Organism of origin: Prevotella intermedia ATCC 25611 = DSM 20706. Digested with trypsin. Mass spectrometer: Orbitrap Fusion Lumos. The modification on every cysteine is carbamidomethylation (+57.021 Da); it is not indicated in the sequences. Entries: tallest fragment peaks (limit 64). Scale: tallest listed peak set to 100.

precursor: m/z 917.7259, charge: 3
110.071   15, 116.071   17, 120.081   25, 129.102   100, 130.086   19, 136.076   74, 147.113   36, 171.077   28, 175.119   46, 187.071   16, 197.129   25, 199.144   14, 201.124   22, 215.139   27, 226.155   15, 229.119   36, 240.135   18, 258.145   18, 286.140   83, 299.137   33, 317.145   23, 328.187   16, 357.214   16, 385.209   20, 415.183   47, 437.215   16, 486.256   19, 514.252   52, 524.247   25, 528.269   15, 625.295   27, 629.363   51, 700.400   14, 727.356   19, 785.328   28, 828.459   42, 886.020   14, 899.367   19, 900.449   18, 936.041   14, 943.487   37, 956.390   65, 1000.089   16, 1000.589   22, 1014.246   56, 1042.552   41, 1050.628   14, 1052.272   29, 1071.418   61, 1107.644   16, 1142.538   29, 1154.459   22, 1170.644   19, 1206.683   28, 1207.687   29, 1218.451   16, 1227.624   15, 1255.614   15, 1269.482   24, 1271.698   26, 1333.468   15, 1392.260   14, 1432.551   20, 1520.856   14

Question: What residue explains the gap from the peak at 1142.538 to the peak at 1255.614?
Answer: The difference is 113.076, which corresponds to leucine or isoleucine (L/I), residue mass 113.084.

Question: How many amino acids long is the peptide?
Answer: 22 amino acid residues.

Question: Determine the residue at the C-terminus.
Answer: Arginine, symbol R.

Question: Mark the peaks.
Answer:
| m/z | ion |
|---|---|
| 175.119 | y1+ |
| 437.215 | y3+ |
| 524.247 | y4+ |
| 625.295 | y5+ |
| 785.328 | y6+ |
| 899.367 | y7+ |
| 956.390 | y8+ |
| 1071.418 | y9+ |
| 1218.451 | y10+ |
| 1333.468 | y11+ |
| 317.145 | b3+ |
| 1142.538 | b9+ |
| 1255.614 | b10+ |
| 1154.459 | y10-CH4SO+ |
| 1269.482 | y11-CH4SO+ |
| 1432.551 | y12-CH4SO+ |
| 171.077 | b2-H2O+ |
| 299.137 | b3-H2O+ |
| 1227.624 | a10+ |
| 110.071 | imm(H) |
| 120.081 | imm(F) |
| 136.076 | imm(Y) |

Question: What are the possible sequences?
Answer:
1. STQLFWHQNIYDM(+15.99)N(+0.98)GNCTSFDR | confident